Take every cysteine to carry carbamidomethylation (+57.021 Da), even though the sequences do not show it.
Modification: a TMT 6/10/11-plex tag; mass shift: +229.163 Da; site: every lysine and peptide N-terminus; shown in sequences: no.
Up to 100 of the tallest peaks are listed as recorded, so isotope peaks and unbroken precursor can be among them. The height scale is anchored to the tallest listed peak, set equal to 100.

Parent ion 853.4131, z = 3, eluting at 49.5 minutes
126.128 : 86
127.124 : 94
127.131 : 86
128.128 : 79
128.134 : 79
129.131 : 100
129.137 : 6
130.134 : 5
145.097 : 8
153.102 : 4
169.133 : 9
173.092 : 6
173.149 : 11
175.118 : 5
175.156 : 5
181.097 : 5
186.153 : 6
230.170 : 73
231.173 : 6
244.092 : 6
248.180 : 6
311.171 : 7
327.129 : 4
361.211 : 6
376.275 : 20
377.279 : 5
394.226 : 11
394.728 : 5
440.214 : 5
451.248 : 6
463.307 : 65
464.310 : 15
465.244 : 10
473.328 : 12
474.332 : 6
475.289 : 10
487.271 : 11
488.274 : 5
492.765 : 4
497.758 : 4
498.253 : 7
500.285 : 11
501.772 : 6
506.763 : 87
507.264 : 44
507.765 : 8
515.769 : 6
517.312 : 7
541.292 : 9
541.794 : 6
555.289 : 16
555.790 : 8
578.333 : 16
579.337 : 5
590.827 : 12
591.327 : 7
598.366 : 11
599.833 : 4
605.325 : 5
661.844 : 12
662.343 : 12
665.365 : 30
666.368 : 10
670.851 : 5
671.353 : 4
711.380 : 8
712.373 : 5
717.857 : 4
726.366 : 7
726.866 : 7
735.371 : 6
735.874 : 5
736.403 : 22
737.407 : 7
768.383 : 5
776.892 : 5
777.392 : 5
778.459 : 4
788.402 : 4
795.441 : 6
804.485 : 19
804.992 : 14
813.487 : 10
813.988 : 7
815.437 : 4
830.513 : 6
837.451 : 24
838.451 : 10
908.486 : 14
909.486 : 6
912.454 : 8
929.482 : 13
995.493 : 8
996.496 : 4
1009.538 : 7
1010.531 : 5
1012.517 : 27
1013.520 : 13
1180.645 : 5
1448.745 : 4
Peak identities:
- reporter ion, 126.128
- reporter ion, 127.124
- reporter ion, 127.131
- reporter ion, 128.128
- reporter ion, 128.134
- reporter ion, 129.131
- reporter ion, 129.137
- reporter ion, 130.134
- int. TA-CO, 145.097
- int. TA, 173.092
- whole tag, 230.170
- whole tag 13C, 231.173
- int. NE, 244.092
- int. PVN, 311.171
- b1, 361.211
- y1, 376.275
- y1 13C, 377.279
- int. PVNE, 440.214
- y2, 463.307
- y2 13C, 464.310
- b6²⁺, 465.244
- b2-NH3, 500.285
- b7-H3PO4²⁺, 506.763
- b7-H3PO4²⁺ 13C, 507.264
- b7-H3PO4²⁺ 13C2, 507.765
- b2, 517.312
- b8-H3PO4²⁺, 555.289
- b8-H3PO4²⁺ 13C, 555.790
- y3, 578.333
- y3 13C, 579.337
- b10-H3PO4²⁺, 661.844
- b10-H3PO4²⁺ 13C, 662.343
- y4, 665.365
- y4 13C, 666.368
- b4-NH3, 711.380
- b11-H3PO4²⁺, 726.366
- b11-H3PO4²⁺ 13C, 726.866
- y5, 736.403
- y5 13C, 737.407
- b12-H3PO4²⁺, 776.892
- b12-H3PO4²⁺ 13C, 777.392
- b5, 815.437
- y6, 837.451
- y6 13C, 838.451
- y7, 908.486
- y7 13C, 909.486
- b6-NH3, 912.454
- b6, 929.482
- y8, 1009.538
- b7-H3PO4, 1012.517
- b7-H3PO4 13C, 1013.520
- y12, 1448.745
Assignment: MRPNSNT[Phospho]PVNETATASDSK (prob. 0.99)
Formula: C96[13C]8H175N28[15N]2O40PS
Calculated mass: 2557.2249 Da
Cleavages seen: 13 of 18
Source protein: Zinc finger protein 609 (ZNF609, O15014)
Taxon: Homo sapiens
Observed mass: 2557.217 Da

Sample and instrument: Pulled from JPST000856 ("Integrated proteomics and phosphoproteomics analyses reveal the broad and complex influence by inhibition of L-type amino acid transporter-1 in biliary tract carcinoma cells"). In terms of species, the sample is from Homo sapiens. The sample: strain: HuCCT1; material: biliary tract cancer cells; extract: IMAC phosphopeptide enrichment. The protease used was trypsin. Instrument for these spectra: Q Exactive.